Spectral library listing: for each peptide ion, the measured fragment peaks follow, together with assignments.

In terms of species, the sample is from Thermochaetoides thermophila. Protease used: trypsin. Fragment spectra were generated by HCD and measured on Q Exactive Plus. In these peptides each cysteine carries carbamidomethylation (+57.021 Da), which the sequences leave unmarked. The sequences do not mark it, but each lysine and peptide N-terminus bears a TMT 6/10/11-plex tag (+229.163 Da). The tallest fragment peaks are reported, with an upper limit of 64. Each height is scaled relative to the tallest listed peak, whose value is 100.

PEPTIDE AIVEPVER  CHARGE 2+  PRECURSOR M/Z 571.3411
102.055 3 E immonium
110.071 3
112.087 3 R-17 immonium
116.070 3
158.092 5 y(1)-17
169.133 4 PV-28 internal
173.149 2
173.472 2
175.119 54 y(1)
186.153 2
197.128 3 PV internal
199.107 2 EP-28 internal
227.102 4 EP internal
230.170 31 tag ion
248.180 7
269.124 8
273.212 10 a(1)
287.134 10 y(2)-17
301.206 26 b(1)
304.161 3 y(2)
321.703 4
326.170 5 VEP internal
370.230 3
376.275 10
386.296 6 a(2)
414.290 25 b(2)
475.342 3
483.255 13 y(4)-17
485.365 3 a(3)
500.282 63 y(4)
503.264 3
513.359 26 b(3)
539.818 3
546.380 6
550.330 3
562.337 5 parent-18^2
589.314 3
614.406 8 a(4)
629.324 7 y(5)
638.371 2
641.397 4
642.401 100 b(4)
672.841 2
675.428 2
676.341 4
728.395 17 y(6)
736.865 2
739.454 7 b(5)
765.360 3
772.477 4
810.527 6 a(6)
838.523 21 b(6)
841.478 22 y(7)
912.515 17
922.413 6
939.573 4 a(7)
967.566 16 b(7)
969.534 5
982.512 2
983.516 7
984.554 27
985.554 36
986.561 57
987.560 59
Confidence in the match: secure, 99%

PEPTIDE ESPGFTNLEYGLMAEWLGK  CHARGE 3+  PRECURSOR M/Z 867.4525
104.053 2 M immonium
120.080 3 F immonium
136.075 12 Y immonium
159.091 10 W immonium
173.463 3
173.472 3
201.086 2 AE internal
203.084 4 MA internal
216.097 4 TN internal
221.091 2 YG internal
230.169 8 tag ion
243.133 3 LE internal
275.101 2
332.126 5 MAE internal
334.175 3 YGL internal
350.133 3 EYG internal
359.211 3 b(1)
374.195 3
376.274 15 y(1)
415.714 6
424.721 3
432.293 4
433.296 100 y(2)
446.243 11 b(2)
472.735 9
481.740 7
529.771 4
538.283 30
546.380 43 y(3)
593.799 4
594.294 7
600.315 7 b(4)
602.804 21
675.827 2
684.336 9
703.840 3
704.335 7
712.847 25
715.378 3
719.393 2 a(5)
732.459 37 y(4)
747.386 26 b(5)
759.365 2
760.382 3
769.392 4
830.422 4 b(6)-18
843.493 4 y(5)-18
848.433 13 b(6)
861.501 27 y(5)
932.538 30 y(6)
934.558 2
962.475 31 b(7)
1018.565 2
1027.984 4
1063.577 14 y(7)
1075.559 21 b(8)
1176.653 3 y(8)
1204.601 35 b(9)
1233.682 6 y(9)
1367.665 9 b(10)
1396.742 4 y(10)
1424.685 15 b(11)
1537.769 5 b(12)
1538.771 5 b(12) iso1
Confidence in the match: secure, 99%